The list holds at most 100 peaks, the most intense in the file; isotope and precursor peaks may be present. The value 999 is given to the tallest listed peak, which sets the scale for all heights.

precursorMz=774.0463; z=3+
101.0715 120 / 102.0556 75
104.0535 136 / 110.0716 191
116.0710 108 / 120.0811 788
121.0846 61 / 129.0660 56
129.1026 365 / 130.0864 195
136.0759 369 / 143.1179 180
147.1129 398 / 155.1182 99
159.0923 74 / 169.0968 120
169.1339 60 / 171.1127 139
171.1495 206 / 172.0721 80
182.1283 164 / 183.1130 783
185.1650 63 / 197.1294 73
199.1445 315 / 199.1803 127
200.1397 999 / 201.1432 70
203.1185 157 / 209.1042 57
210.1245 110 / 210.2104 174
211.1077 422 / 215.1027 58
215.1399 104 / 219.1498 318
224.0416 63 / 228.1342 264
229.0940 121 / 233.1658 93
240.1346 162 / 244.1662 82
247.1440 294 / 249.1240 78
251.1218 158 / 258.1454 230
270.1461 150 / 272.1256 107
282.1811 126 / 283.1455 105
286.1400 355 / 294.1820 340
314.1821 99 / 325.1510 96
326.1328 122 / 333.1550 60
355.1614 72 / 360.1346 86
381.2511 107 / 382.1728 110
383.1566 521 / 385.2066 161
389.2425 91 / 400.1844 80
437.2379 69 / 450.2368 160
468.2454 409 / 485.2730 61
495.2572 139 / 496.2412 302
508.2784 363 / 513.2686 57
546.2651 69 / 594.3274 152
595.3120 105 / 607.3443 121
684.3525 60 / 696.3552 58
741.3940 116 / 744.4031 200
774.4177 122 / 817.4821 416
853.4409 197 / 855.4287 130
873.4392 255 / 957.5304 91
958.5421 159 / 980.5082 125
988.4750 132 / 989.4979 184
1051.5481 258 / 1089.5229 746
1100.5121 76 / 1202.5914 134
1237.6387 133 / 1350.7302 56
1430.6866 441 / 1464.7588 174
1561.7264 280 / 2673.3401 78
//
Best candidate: QVDGIVFMGGNITDEHVAE[Methyl]FK
Assignment confidence: 90%
Elemental formula: C103H158N26O33S; Cleavages seen: 16 of 20; From protein: Catabolite control protein A (ccpA, P25144); Residues: 117-137; Species: Bacillus subtilis; Order taken from the database: Q1-V2, V6-F7, G9-N11
Explained peaks: 147.1129 y1 +K, 294.1820 y2 +F, 437.2379 y3 +E[Methyl], 508.2784 y4 +A, 607.3443 y5 +V, 744.4031 y6 +H, 873.4392 y7 +E, 988.4750 y8 +D, 1089.5229 y9 +T, 1202.5914 y10 +I, 1430.6866 y13 +GGN, 1561.7264 y14 +M, 989.4979 y18²⁺, 228.1342 b2 +QV, 400.1844 b4 +DG, 513.2686 b5 +I, 129.1026 y1-H2O, 130.0864 y1-NH3, 855.4287 y7-H2O, 210.1245 b2-H2O, 211.1077 b2-NH3, 325.1510 b3-H2O, 326.1328 b3-NH3, 382.1728 b4-H2O, 383.1566 b4-NH3, 495.2572 b5-H2O, 496.2412 b5-NH3, 594.3274 b6-H2O, 595.3120 b6-NH3, 741.3940 b7-H2O, 1100.5121 b11-H2O, 101.0715 a1, 200.1397 a2, 485.2730 a5, 143.1179 int GI-CO, 171.1127 int GI, 172.0721 int GN, 197.1294 int IT-H2O, 215.1027 int VD, 215.1399 int IT, 219.1498 int VF-CO, 229.0940 int GGN, 247.1440 int VF, 272.1256 int VDG, 286.1400 int DGI, 360.1346 int MGGN, 385.2066 int VDGI, 102.0556 imm(E), 104.0535 imm(M), 110.0716 imm(H), 120.0811 imm(F), 121.0846 imm(F)+i, 201.1432 a2+i

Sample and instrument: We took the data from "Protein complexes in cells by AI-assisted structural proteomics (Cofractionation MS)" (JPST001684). Organism: Bacillus subtilis subsp. subtilis str. 168. The sample: strain: 168. Digested with trypsin. Spectra from Q Exactive.